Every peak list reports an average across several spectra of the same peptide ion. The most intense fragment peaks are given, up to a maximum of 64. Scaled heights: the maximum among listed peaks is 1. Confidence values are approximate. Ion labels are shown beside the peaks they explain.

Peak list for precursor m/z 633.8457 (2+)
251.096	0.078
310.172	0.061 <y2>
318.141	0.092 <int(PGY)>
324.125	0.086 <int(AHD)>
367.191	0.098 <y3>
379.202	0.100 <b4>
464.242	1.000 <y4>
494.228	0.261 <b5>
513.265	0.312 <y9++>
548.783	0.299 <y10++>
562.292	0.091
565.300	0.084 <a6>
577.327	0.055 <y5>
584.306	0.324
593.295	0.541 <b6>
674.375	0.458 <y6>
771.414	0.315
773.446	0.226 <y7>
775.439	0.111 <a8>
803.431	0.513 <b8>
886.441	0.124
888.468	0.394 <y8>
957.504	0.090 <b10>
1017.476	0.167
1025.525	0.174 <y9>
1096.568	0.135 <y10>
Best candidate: AVAHDVPIPGYK
Reliability: high, 99%
PTMs: none | Elemental formula: C59H91N15O16 | Matched intensity: 82% | Cleavages seen: 9 of 11

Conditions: Species of origin: Zea mays. Method used for fragmentation: CID.